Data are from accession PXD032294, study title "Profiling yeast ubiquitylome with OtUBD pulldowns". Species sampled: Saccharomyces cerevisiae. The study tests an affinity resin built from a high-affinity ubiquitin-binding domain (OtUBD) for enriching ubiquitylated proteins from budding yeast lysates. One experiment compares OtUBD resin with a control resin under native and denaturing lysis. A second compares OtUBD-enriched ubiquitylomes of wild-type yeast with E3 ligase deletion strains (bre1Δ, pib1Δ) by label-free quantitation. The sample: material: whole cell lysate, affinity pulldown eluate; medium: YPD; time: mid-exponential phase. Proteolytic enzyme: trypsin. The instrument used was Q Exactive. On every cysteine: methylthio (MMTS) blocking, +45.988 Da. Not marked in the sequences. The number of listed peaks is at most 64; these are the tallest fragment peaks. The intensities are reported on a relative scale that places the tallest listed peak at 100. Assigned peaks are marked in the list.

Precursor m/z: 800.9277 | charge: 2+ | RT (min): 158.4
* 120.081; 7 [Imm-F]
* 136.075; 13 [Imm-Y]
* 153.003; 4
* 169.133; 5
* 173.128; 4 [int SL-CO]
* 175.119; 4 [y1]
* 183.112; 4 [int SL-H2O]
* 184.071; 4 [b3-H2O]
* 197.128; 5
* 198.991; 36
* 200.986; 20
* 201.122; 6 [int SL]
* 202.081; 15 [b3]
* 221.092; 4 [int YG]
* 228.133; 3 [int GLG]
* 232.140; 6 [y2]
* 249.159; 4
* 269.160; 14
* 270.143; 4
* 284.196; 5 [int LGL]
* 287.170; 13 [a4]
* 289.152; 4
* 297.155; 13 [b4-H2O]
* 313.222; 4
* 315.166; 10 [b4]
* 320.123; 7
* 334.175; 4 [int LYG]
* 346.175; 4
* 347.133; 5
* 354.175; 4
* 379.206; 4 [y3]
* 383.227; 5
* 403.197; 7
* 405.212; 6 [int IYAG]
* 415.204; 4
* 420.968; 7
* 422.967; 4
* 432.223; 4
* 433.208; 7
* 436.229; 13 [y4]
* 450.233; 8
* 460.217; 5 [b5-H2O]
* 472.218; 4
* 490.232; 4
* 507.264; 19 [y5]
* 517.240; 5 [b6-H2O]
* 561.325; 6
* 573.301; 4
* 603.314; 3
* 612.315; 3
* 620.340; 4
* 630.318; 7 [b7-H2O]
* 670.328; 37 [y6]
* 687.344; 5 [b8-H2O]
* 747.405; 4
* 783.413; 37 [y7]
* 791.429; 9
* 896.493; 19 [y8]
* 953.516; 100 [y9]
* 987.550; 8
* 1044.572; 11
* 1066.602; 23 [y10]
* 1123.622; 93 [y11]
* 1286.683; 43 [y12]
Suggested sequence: GGSLYGLGLIYAGFGR
Certainty: 99%
Mods: none
Calculated monoisotopic mass: 1599.8409 Da
Error: -0.0 ppm
Share of listed intensity explained: 70%
Bond coverage: 13 of 15
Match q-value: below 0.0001
From protein: 26S proteasome regulatory subunit RPN2 (RPN2, P32565)
Organism: Saccharomyces cerevisiae